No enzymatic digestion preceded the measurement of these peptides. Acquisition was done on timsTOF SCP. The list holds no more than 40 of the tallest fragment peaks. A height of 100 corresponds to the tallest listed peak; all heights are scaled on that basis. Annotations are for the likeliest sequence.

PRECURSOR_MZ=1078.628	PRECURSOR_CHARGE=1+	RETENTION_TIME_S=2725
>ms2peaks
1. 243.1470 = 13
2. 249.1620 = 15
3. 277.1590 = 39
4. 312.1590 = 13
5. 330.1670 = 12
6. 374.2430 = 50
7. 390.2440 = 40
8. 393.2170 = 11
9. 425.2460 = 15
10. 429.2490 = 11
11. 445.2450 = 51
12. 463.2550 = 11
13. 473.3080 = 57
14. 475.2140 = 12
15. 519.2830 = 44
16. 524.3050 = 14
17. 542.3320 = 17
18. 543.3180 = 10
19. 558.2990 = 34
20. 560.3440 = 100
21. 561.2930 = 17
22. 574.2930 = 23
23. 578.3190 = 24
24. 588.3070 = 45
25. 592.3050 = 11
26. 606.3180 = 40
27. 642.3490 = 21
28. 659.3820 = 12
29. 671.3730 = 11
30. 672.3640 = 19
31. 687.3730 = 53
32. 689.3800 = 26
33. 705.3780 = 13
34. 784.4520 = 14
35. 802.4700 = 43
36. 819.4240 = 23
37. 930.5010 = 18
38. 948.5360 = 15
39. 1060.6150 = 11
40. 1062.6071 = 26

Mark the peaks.
int. NK at 243.1470, a2 at 249.1620, b2 at 277.1590, int. LES-H2O at 312.1590, int. LES at 330.1670, y3 at 374.2430, b3 at 390.2440, int. SVNK at 429.2490, y4 at 473.3080, b4 at 519.2830, y5-H2O at 542.3320, y5-NH3 at 543.3180, y5 at 560.3440, a5 at 578.3190, b5-H2O at 588.3070, b5 at 606.3180, y6-H2O at 671.3730, y6-NH3 at 672.3640, b6-H2O at 687.3730, y6 at 689.3800, b6 at 705.3780, y7-H2O at 784.4520, y7 at 802.4700, b7 at 819.4240, b8-NH3 at 930.5010, p-H2O at 1060.6150

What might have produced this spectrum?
{"YLLESVNKL": "99%"}

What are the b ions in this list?
b2, b3, b4, b5, b6 and b7.